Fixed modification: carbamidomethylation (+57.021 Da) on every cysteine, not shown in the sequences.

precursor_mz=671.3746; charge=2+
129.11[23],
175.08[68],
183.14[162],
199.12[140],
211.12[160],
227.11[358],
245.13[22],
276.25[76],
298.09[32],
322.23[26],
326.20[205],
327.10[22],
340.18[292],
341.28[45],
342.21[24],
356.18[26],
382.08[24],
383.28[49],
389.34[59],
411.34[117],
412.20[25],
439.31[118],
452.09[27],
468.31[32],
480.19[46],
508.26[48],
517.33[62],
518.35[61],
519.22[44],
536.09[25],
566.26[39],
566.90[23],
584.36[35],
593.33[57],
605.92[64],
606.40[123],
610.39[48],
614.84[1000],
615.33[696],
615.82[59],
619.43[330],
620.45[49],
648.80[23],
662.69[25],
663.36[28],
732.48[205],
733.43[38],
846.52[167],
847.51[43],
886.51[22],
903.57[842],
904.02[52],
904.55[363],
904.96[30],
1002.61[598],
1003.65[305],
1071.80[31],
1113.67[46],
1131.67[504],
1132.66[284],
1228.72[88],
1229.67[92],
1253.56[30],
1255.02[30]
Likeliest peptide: LPEVGNLTELTR
Confidence: 99%
Alternative assignments: none close
PTMs: none; Chemical formula: C58H100N16O20; Calculated mass: 1340.7300 Da; Intensity explained: 66%; Bonds covered: 11 of 11; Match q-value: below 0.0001; Source protein: Short-chain dehydrogenase/reductase SDR (Nmar_1043, A9A3K7); Species: Nitrosopumilus maritimus; Measured neutral mass: 1340.735 Da
Annotated peaks: 175.08 (y1), 276.25 (y2), 389.34 (y3), 518.35 (y4), 619.43 (y5), 732.48 (y6), 846.52 (y7), 903.57 (y8), 1002.61 (y9), 1131.67 (y10), 1228.72 (y11), 614.84 (y11^2), 211.12 (b2), 340.18 (b3), 439.31 (b4), 610.39 (b6), 886.51 (y8-NH3), 1113.67 (y10-H2O), 322.23 (b3-H2O), 593.33 (b6-NH3), 183.14 (a2), 411.34 (a4), 468.31 (a5), 620.45 (y5 13C), 733.43 (y6 13C), 847.51 (y7 13C), 1003.65 (y9 13C), 1132.66 (y10 13C)

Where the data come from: This one is from Nitrosopumilus maritimus SCM1. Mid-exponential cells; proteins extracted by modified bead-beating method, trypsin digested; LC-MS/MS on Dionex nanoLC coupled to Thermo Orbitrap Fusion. Experimental condition: strain: SCM1; material: whole cells; medium: trace metal clean medium with 1 mM ammonia. Protease: trypsin. What were the spectra measured on? Orbitrap Fusion. Fragment m/z values are accurate only to about 0.5.